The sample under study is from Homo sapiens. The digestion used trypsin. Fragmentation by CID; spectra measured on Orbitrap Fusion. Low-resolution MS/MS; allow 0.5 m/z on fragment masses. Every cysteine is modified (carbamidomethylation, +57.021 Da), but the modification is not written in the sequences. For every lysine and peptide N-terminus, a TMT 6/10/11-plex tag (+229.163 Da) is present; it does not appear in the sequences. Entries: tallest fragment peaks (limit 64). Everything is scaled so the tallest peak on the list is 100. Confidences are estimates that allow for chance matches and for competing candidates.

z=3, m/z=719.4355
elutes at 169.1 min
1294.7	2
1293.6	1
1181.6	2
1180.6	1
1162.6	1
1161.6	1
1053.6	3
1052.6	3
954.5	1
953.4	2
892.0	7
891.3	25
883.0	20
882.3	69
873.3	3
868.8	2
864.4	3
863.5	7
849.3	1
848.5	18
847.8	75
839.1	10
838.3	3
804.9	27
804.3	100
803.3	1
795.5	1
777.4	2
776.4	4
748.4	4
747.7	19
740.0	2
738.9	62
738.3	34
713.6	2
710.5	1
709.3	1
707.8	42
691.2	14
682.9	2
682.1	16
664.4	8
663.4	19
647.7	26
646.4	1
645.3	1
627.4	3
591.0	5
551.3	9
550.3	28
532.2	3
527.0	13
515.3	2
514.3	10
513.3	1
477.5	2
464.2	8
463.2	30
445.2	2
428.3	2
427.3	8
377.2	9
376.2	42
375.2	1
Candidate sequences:
#1 VIAPVDEVQISILSSK - probable, 90%
Mods: only the fixed ones
Chemical formula: C92[13C]8H172N20[15N]2O29
Calculated monoisotopic mass: 2155.2870 Da
Bond coverage: 8 of 15
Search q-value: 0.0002
Protein: Platelet endothelial cell adhesion molecule (PECAM1, P16284)
Order taken from the database: V1-V8
Ions assigned:
m/z 376.2: y1
m/z 377.2: y1 isotope
m/z 463.2: y2
m/z 464.2: y2 isotope
m/z 527.0: b8++
m/z 532.2: y3-H2O
m/z 550.3: y3
m/z 551.3: y3 isotope
m/z 591.0: b9++
m/z 647.7: b10++
m/z 663.4: y4
m/z 664.4: y4 isotope
m/z 682.1: b11-H2O++
m/z 691.2: b11++
m/z 713.6: p-H2O+++
m/z 738.3: b12-H2O++
m/z 747.7: b12++
m/z 776.4: y5
m/z 777.4: y5 isotope
m/z 804.3: b13++
m/z 847.8: b14++
m/z 863.5: y6
m/z 864.4: y6 isotope
m/z 882.3: b15-H2O++
m/z 891.3: b15++
m/z 1052.6: b8